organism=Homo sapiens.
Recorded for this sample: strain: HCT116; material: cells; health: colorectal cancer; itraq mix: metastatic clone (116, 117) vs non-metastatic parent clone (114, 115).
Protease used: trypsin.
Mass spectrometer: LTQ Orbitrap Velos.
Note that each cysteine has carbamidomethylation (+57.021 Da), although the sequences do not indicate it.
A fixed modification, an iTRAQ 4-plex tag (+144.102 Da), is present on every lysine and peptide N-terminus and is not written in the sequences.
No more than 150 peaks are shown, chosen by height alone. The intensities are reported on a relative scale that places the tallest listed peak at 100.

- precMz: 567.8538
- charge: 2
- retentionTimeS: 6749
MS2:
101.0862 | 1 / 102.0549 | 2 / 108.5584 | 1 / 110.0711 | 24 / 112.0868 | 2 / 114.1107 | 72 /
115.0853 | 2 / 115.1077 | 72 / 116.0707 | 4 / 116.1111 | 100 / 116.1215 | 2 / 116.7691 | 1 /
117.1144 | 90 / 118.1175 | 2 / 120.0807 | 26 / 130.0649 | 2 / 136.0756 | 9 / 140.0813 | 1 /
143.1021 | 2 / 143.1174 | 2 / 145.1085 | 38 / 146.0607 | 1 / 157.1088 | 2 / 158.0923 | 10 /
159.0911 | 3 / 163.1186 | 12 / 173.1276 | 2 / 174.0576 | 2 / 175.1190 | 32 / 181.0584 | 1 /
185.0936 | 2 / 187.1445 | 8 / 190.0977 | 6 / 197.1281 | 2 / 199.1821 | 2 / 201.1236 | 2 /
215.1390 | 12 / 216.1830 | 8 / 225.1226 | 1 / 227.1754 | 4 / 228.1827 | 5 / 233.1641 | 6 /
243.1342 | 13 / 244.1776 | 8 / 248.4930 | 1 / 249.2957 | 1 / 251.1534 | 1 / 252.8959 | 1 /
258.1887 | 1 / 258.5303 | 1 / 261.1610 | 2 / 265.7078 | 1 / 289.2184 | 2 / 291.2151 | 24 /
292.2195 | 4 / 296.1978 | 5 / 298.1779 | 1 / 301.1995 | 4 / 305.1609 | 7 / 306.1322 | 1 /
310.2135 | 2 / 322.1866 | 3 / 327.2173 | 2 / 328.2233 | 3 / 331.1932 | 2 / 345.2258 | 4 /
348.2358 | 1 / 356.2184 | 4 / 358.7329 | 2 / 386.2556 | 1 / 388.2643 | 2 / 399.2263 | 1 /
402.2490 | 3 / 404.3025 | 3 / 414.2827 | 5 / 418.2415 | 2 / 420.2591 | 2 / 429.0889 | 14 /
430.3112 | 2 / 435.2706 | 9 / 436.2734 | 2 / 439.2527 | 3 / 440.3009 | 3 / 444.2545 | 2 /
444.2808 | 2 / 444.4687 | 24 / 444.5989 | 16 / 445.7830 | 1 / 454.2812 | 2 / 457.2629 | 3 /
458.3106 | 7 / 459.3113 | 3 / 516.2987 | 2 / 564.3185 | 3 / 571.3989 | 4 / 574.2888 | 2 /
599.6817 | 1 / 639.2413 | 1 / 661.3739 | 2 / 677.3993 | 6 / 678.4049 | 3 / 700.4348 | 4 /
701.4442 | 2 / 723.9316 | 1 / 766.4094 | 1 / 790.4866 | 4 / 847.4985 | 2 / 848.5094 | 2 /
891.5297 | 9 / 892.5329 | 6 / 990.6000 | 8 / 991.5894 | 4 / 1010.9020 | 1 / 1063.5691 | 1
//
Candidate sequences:
1. VTILELFR 0.99
Modified residues: only the fixed ones; Precursor mass error: +0.0 ppm; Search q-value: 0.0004; Organism: Homo sapiens; Measured neutral mass: 1133.693 Da
Fragment assignments: 102.0549 is imm(E); 112.0868 is imm(R-NH3); 114.1107 is reporter ion; 115.1077 is reporter ion; 116.1111 is reporter ion; 116.1215 is reporter ion; 117.1144 is reporter ion; 118.1175 is reporter ion isotope; 120.0807 is imm(F); 145.1085 is tag ion; 157.1088 is y1-H2O; 158.0923 is y1-NH3; 175.1190 is y1; 216.1830 is a1; 244.1776 is b1; 305.1609 is y2-NH3; 310.2135 is internal TIL-H2O; 322.1866 is y2; 327.2173 is b2-H2O; 328.2233 is internal TIL; 345.2258 is b2; 356.2184 is internal ILE; 418.2415 is y3-NH3; 430.3112 is a3; 435.2706 is y3; 436.2734 is y3 isotope; 440.3009 is b3-H2O; 457.2629 is internal TILE; 458.3106 is b3; 459.3113 is b3 isotope; 564.3185 is y4; 571.3989 is b4; 677.3993 is y5; 678.4049 is y5 isotope; 700.4348 is b5; 701.4442 is b5 isotope; 790.4866 is y6; 891.5297 is y7; 892.5329 is y7 isotope